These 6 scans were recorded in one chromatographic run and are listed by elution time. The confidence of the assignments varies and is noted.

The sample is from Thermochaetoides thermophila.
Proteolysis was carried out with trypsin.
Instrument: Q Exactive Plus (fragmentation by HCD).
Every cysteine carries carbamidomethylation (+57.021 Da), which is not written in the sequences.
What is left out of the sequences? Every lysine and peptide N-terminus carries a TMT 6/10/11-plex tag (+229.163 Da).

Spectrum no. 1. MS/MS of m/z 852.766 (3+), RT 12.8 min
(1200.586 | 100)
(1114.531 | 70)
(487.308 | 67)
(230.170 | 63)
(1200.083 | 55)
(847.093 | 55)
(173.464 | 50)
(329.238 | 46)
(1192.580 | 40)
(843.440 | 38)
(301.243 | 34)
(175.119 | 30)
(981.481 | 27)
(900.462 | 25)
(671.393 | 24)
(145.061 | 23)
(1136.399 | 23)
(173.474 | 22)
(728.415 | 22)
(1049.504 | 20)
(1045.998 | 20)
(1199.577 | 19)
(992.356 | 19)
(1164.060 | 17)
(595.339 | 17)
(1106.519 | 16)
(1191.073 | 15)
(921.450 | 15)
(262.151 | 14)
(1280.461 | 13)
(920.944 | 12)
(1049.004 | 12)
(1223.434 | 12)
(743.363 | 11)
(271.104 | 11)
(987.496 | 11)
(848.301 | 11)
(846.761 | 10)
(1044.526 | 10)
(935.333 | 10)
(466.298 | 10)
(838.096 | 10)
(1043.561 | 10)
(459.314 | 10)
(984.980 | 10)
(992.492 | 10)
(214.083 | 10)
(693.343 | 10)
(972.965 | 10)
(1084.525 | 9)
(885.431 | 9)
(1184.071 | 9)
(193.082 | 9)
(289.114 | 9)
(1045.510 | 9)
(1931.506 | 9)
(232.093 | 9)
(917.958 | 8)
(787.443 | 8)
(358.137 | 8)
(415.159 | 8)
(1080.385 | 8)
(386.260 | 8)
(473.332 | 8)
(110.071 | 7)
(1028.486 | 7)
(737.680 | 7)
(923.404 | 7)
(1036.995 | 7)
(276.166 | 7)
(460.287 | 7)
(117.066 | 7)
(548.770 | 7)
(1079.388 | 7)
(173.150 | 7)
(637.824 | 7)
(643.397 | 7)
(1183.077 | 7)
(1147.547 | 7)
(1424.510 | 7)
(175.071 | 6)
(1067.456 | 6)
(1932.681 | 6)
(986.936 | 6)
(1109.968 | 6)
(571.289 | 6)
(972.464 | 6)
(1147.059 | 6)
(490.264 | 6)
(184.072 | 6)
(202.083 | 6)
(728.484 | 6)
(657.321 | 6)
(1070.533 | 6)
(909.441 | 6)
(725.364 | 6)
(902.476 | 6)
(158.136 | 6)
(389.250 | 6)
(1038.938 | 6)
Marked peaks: nothing assigned
Plausible peptides: unidentified

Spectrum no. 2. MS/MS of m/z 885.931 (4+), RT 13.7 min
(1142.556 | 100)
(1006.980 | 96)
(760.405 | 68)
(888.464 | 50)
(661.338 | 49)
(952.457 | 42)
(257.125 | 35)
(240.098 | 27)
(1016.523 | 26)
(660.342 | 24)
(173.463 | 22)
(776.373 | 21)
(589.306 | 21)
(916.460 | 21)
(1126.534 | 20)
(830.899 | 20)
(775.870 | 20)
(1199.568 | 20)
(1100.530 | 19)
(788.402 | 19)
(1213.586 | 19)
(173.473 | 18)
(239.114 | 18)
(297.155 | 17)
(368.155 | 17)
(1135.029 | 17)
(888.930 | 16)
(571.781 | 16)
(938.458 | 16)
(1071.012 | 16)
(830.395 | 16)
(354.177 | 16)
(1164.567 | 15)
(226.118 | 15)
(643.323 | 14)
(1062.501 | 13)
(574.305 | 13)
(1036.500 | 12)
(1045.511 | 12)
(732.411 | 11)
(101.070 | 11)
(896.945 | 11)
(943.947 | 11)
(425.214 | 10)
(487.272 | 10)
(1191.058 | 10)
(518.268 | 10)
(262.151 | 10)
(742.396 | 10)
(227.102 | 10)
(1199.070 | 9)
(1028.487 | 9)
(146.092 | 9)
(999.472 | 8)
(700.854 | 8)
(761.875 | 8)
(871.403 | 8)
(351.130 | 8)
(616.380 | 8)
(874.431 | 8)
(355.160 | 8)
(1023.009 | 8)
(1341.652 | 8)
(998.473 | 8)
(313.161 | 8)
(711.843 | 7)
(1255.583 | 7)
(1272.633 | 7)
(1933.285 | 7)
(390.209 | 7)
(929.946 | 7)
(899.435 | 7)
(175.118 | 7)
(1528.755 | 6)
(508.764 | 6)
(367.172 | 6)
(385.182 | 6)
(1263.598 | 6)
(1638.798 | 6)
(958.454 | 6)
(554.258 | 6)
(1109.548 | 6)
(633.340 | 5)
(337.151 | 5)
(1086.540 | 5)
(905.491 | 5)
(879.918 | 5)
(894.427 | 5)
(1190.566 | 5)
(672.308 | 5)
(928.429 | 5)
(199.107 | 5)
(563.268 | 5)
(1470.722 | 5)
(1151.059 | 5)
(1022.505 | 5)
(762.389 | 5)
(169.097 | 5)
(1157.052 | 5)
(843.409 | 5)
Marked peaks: nothing assigned
Plausible peptides: not identified

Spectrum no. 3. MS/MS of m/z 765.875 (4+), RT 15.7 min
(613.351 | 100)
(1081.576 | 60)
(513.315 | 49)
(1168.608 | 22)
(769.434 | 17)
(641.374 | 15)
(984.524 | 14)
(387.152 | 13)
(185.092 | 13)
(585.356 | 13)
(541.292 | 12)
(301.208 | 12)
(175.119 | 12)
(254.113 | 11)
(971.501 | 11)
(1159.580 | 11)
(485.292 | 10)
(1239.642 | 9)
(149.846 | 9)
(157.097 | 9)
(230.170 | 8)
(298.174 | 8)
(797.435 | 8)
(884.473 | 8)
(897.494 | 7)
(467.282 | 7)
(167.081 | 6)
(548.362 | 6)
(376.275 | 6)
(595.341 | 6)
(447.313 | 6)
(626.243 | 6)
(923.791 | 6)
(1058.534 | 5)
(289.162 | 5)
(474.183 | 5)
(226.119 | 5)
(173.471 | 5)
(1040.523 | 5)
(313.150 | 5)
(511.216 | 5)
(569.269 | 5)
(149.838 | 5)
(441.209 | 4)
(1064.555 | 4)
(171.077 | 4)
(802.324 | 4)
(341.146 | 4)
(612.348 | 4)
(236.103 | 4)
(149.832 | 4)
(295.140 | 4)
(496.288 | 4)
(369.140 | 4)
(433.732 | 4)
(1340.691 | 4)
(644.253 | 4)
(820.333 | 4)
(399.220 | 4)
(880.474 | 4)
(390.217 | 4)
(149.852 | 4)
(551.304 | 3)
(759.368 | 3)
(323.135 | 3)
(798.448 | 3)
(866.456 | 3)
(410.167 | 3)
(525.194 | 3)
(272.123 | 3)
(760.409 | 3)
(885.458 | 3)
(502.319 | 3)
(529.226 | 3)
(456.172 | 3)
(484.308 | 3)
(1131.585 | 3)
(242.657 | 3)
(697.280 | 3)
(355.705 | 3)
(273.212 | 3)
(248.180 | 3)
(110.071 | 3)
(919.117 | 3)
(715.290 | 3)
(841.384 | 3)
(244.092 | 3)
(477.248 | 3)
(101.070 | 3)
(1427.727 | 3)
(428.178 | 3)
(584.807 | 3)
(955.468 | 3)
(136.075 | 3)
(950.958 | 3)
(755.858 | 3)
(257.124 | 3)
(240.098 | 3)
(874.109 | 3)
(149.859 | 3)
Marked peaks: 175.12 [y(1)]; 513.32 [y(4)]; 641.37 [y(5)]; 769.43 [y(6)]; 897.49 [y(7)]; 984.52 [y(8)]; 1081.58 [y(9)]; 541.29 [y(9)^2+]; 1168.61 [y(10)]; 584.81 [y(10)^2+]; 1239.64 [y(11)]; 1340.69 [y(12)]; 1427.73 [y(13)]; 950.96 [y(18)^2+]; 301.21 [b(1)]; 485.29 [b(3)]; 613.35 [b(4)]; 797.44 [b(6)]; 884.47 [b(7)]; 971.50 [b(8)]; 1058.53 [b(9)]; 1159.58 [b(10)]; 496.29 [y(4)-NH3]; 1064.56 [y(9)-NH3]; 467.28 [b(3)-H2O]; 595.34 [b(4)-H2O]; 866.46 [b(7)-H2O]; 1040.52 [b(9)-H2O]; 273.21 [a(1)]; 585.36 [a(4)]; 1131.59 [a(10)]; 157.10 [PS-CO internal]; 167.08 [PS-H2O internal]; 185.09 [PS internal]; 226.12 [QP internal]; 254.11 [PSS-H2O internal]; 257.12 [QQ internal]; 272.12 [PSS internal]; 295.14 [PSQ-H2O internal]; 313.15 [PSQ internal]; 387.15 [PSSD internal]; 441.21 [PSQQ internal]; 474.18 [PSSDS internal]; 569.27 [PSQQQ internal]; 101.07 [imm(Q)]; 230.17 [tag ion]
Plausible peptides:
1) APSQPSSSSTPSSDSSTASPSQQQPQIR as its M+1 isotope (0.99)

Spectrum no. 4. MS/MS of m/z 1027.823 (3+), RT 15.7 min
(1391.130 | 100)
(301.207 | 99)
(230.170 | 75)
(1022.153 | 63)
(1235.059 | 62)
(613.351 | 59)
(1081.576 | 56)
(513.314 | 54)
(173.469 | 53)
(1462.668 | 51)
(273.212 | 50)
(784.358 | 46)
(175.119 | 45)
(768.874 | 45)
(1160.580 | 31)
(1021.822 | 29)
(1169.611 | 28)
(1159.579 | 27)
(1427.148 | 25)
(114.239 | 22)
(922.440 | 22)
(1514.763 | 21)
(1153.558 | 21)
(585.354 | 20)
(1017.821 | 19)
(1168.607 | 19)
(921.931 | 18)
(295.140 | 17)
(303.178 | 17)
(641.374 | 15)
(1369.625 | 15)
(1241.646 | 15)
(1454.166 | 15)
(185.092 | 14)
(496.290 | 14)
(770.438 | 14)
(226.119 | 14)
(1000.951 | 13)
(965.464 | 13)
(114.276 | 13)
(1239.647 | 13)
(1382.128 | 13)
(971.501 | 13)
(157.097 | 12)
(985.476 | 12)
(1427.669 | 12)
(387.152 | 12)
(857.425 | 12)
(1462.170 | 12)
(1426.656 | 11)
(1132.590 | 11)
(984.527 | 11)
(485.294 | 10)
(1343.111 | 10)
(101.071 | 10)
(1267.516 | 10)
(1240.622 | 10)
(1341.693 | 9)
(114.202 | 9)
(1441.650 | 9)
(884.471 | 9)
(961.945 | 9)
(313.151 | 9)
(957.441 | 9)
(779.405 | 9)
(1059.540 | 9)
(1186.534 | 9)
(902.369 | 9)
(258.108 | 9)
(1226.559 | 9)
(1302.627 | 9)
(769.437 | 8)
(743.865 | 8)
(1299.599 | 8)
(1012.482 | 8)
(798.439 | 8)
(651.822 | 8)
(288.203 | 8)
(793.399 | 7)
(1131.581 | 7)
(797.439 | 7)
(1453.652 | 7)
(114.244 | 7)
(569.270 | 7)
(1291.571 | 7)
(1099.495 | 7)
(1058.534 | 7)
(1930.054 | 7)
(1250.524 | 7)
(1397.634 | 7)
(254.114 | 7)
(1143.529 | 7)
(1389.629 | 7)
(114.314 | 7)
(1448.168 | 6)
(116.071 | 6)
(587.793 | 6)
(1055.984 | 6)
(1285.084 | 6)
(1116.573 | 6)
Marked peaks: 175.12 [y(1)]; 288.20 [y(2)]; 513.31 [y(4)]; 641.37 [y(5)]; 769.44 [y(6)]; 984.53 [y(8)]; 1081.58 [y(9)]; 1168.61 [y(10)]; 1239.65 [y(11)]; 1514.76 [y(14)]; 961.95 [y(18)^2+]; 1055.98 [y(20)^2+]; 1099.50 [y(21)^2+]; 1186.53 [y(23)^2+]; 1235.06 [y(24)^2+]; 1391.13 [y(27)^2+]; 301.21 [b(1)]; 485.29 [b(3)]; 613.35 [b(4)]; 797.44 [b(6)]; 884.47 [b(7)]; 971.50 [b(8)]; 1058.53 [b(9)]; 1159.58 [b(10)]; 496.29 [y(4)-NH3]; 1382.13 [y(27)-H2O^2+]; 273.21 [a(1)]; 585.35 [a(4)]; 1131.58 [a(10)]; 1021.82 [precursor-H2O^3+]; 1022.15 [precursor-NH3^3+]; 157.10 [PS-CO internal]; 185.09 [PS internal]; 226.12 [QP internal]; 295.14 [PSQ-H2O internal]; 313.15 [PSQ internal]; 569.27 [PSQQQ internal]; 101.07 [imm(Q)]; 230.17 [tag ion]; 1059.54 [b(9) M+1]; 1160.58 [b(10) M+1]
Plausible peptides:
1) APSQPSSSSTPSSDSSTASPSQQQPQIR and a sodium ion in place of a proton (+21.982 Da), position not fixed by the fragments (0.90)

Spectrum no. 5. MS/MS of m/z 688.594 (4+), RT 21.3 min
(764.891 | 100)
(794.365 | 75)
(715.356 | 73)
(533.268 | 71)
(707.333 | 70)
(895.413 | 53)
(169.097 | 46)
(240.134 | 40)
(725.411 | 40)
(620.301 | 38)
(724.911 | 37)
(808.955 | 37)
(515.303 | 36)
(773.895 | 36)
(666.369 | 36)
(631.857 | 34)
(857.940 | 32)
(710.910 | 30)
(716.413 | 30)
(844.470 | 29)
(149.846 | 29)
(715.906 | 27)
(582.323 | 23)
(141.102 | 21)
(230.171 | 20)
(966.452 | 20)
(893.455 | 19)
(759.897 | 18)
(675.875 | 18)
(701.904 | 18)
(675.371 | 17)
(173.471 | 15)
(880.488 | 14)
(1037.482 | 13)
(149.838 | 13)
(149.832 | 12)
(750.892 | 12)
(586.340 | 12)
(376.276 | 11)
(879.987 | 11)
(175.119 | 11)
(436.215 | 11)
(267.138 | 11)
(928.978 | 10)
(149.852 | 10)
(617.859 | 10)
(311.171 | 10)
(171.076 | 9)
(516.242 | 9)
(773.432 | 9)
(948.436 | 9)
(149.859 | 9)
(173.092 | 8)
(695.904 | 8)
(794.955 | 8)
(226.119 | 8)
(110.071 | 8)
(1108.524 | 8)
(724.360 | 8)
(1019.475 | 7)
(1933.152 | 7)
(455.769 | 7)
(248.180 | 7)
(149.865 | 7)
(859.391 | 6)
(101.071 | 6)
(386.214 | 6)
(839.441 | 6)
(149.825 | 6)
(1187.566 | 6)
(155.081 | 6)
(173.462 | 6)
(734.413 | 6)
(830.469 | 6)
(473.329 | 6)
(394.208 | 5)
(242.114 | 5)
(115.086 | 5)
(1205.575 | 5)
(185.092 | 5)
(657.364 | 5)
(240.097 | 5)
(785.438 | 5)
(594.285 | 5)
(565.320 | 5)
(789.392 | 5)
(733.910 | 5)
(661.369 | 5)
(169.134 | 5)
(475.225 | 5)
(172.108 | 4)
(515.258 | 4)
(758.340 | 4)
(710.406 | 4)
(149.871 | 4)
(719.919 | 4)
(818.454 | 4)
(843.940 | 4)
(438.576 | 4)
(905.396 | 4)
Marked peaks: 175.12 [y(1)]; 436.22 [y(4)]; 533.27 [y(5)]; 267.14 [y(5)^2+]; 620.30 [y(6)]; 707.33 [y(7)]; 794.37 [y(8)]; 895.41 [y(9)]; 966.45 [y(10)]; 1037.48 [y(11)]; 1108.52 [y(12)]; 1205.58 [y(13)]; 789.39 [y(17)^2+]; 515.30 [b(3)]; 586.34 [b(4)]; 455.77 [b(7)^2+]; 724.36 [b(12)^2+]; 773.90 [b(13)^2+]; 857.94 [b(15)^2+]; 893.46 [b(16)^2+]; 928.98 [b(17)^2+]; 515.26 [y(5)-H2O]; 516.24 [y(5)-NH3]; 948.44 [y(10)-H2O]; 1019.48 [y(11)-H2O]; 1187.57 [y(13)-H2O]; 594.29 [y(13)-H2O^2+]; 582.32 [b(10)-H3PO4^2+]; 631.86 [b(11)-H3PO4^2+]; 675.37 [b(12)-H3PO4^2+]; 715.36 [b(12)-H2O^2+]; 724.91 [b(13)-H3PO4^2+]; 764.89 [b(13)-H2O^2+]; 773.43 [b(14)-H3PO4^2+]; 808.96 [b(15)-H3PO4^2+]; 844.47 [b(16)-H3PO4^2+]; 879.99 [b(17)-H3PO4^2+]; 141.10 [AP-CO internal]; 155.08 [AT-H2O internal]; 169.10 [AP internal]; 173.09 [AT internal]; 185.09 [SP internal]; 240.13 [APA internal]; 311.17 [PAAA internal]; 230.17 [tag ion]; 675.88 [b(12)-H3PO4^2+ M+1]; 725.41 [b(13)-H3PO4^2+ M+1]; 880.49 [b(17)-H3PO4^2+ M+1]
Plausible peptides:
1) LGDAPARPS[Phospho]SVSVPAAATSSSPSSSR (0.50)
2) LGDAPARPSS[Phospho]VSVPAAATSSSPSSSR (0.45)
Too few site-determining ions to place the modification firmly.

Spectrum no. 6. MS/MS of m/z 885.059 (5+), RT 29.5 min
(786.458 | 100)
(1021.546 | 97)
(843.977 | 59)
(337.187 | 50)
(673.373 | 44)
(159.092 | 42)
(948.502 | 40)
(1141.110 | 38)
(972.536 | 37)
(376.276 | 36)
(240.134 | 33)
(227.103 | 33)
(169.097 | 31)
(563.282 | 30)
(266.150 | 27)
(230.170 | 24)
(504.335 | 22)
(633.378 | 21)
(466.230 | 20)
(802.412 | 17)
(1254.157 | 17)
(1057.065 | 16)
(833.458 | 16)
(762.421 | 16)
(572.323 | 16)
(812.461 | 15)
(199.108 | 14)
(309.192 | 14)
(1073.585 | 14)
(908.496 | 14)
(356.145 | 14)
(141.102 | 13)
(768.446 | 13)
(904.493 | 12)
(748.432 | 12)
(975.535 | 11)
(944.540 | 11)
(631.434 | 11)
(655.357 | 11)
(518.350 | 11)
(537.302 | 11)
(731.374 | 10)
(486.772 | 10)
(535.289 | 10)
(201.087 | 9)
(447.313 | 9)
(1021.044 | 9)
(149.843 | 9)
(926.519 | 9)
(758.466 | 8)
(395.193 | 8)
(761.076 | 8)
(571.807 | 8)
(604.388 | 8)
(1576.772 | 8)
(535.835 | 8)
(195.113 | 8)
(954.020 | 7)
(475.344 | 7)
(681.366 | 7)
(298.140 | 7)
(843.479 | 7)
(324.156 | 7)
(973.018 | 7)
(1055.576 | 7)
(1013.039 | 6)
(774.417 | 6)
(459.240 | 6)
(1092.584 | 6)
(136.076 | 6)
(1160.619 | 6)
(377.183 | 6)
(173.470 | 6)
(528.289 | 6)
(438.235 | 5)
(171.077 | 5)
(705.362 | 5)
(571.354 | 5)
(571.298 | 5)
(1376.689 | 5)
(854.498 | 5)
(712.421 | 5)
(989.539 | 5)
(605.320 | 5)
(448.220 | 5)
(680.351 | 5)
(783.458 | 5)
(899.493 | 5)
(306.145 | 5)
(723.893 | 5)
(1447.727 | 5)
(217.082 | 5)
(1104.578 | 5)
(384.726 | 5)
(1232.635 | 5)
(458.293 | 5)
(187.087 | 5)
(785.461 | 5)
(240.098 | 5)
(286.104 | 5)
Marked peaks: 376.28 [y(1)]; 504.34 [y(2)]; 633.38 [y(3)]; 762.42 [y(4)]; 833.46 [y(5)]; 904.49 [y(6)]; 975.54 [y(7)]; 1104.58 [y(8)]; 1232.64 [y(9)]; 843.98 [y(11)^2+]; 908.50 [y(12)^2+]; 973.02 [y(13)^2+]; 1021.55 [y(14)^2+]; 681.37 [y(14)^3+]; 1057.07 [y(15)^2+]; 1092.58 [y(16)^2+]; 1141.11 [y(17)^2+]; 761.08 [y(17)^3+]; 1254.16 [y(19)^2+]; 948.50 [y(23)^3+]; 459.24 [b(2)]; 572.32 [b(3)]; 673.37 [b(4)]; 786.46 [b(5)]; 972.54 [b(6)]; 1073.59 [b(7)]; 1160.62 [b(8)]; 1376.69 [b(10)]; 1447.73 [b(11)]; 1576.77 [b(12)]; 899.49 [y(12)-H2O^2+]; 1013.04 [y(14)-NH3^2+]; 655.36 [b(4)-H2O]; 768.45 [b(5)-H2O]; 1055.58 [b(7)-H2O]; 758.47 [a(5)]; 944.54 [a(6)]; 141.10 [PA-CO internal]; 169.10 [PA internal]; 195.11 [PP internal]; 199.11 [EP-CO internal]; 201.09 [EA internal]; 217.08 [SE internal]; 227.10 [EP internal]; 240.13 [PAA internal]; 266.15 [PPA internal]; 298.14 [AEP internal]; 306.15 [EPP-H2O internal]; 324.16 [EPP internal]; 337.19 [PPAA internal]; 356.15 [PEE internal]; 395.19 [AEPP internal]; 466.23 [PAAPE internal]; 563.28 [PPAAPE internal]; 712.42 [EPKQ internal]; 783.46 [PKQEA internal]; 854.50 [PKQEAA internal]; 159.09 [imm(W)]; 230.17 [tag ion]
Plausible peptides:
1) DNLTLWTSSEAEPPAAPEPAAPEEPKQEAAAEEQK as its M+2 isotope (0.99)